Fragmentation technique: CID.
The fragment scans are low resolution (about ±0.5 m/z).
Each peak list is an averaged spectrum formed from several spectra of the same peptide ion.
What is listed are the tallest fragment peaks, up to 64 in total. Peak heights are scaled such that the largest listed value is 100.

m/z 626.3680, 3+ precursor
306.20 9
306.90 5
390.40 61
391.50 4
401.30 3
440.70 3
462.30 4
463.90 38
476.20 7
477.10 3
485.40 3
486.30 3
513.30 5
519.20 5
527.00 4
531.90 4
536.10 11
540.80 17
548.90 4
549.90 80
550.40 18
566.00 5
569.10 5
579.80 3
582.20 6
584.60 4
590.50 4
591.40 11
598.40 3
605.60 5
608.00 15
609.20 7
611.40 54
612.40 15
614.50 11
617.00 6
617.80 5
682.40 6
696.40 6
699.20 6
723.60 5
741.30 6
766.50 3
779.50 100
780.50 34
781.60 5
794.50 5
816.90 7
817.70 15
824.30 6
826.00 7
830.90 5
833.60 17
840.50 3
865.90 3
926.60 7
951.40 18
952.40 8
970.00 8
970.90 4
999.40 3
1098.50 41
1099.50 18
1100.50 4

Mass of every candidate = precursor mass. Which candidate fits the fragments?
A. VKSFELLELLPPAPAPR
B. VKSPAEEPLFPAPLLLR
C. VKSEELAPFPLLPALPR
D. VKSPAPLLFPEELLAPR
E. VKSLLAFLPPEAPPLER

VKSPAEEPLFPAPLLLR, option B. Compare the matched b and y ions: 6 for A, 17 for B, 5 for C, 6 for D and 9 for E.

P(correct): 99%
Peak identities: 401.30 y3 | 611.40 y5 | 306.20 y5^2+ | 779.50 y7 | 390.40 y7^2+ | 926.60 y8 | 463.90 y8^2+ | 741.30 b7 | 951.40 b9 | 476.20 b9^2+ | 1098.50 b10 | 549.90 b10^2+ | 598.40 b11^2+ | 540.80 b10-H2O^2+ | 780.50 y7 M+1 | 952.40 b9 M+1 | 1099.50 b10 M+1